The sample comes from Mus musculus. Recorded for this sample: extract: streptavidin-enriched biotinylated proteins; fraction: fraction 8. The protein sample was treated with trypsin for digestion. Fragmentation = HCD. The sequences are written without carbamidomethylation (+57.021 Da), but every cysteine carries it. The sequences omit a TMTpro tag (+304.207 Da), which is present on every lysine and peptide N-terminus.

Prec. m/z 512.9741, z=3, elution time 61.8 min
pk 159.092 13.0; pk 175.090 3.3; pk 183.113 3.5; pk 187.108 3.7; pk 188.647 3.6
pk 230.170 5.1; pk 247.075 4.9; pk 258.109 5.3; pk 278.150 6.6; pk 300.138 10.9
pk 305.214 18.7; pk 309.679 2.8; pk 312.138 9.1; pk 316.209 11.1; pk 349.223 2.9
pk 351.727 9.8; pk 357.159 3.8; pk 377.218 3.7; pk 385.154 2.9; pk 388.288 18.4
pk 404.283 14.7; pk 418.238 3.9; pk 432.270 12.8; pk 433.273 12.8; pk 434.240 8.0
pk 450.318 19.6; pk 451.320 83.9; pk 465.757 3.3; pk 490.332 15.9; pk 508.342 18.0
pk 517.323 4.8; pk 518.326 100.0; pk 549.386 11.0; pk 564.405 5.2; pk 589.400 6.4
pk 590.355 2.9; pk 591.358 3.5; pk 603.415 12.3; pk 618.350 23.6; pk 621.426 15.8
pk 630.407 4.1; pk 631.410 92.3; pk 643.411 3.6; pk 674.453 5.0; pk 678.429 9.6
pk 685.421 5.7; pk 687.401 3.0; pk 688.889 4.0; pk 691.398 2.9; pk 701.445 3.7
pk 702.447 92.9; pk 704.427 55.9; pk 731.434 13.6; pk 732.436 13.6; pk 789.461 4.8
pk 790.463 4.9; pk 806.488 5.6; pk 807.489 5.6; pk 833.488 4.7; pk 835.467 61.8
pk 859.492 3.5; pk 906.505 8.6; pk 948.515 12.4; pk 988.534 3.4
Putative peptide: unknown
Observed mass: 1535.900 Da